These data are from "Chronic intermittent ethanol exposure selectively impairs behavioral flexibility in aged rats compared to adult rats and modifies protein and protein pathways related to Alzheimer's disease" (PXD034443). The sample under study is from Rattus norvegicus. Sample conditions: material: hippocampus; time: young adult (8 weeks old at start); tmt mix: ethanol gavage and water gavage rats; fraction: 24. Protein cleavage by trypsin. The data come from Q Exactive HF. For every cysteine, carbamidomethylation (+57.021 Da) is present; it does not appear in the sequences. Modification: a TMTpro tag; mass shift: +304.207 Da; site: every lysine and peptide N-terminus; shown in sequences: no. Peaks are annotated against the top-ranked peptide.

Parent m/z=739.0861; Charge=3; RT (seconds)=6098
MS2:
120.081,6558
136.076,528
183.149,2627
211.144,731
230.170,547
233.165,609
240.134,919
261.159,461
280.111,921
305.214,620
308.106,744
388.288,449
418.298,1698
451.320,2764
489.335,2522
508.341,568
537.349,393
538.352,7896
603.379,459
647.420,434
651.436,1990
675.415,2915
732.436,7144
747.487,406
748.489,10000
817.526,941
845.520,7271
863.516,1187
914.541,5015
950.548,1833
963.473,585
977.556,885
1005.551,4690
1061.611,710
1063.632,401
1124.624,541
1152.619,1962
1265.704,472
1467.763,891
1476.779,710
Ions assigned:
451.320	y1+ +K
538.352	y2+ +S
651.436	y3+ +I
748.489	y4+ +P
863.516	y5+ +D
950.548	y6+ +S
1063.632	y7+ +L
418.298	b1+ +L
489.335	b2+ +A
675.415	b3+ +W
732.436	b4+ +G
845.520	b5+ +L
1005.551	b6+ +C
1152.619	b7+ +F
1265.704	b8+ +L
1467.763	b10+ +SD
647.420	a3+
817.526	a5+
977.556	a6+
1124.624	a7+
183.149	PI-CO internal
211.144	PI internal
233.165	FL-CO internal
261.159	FL internal
280.111	CF-CO internal
308.106	CF internal
120.081	imm F
305.214	intact tag
Interpretation: LAWGLCFLSDPISK
Confidence: firm
Share of listed intensity explained: 86%
Cleavages seen: 13 of 13
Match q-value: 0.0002
Source protein: TraB domain containing (Trabd, A0ABK0M1Y9)
Protein positions: 243-256
Species: Rattus norvegicus
Residues whose order the peaks leave open: none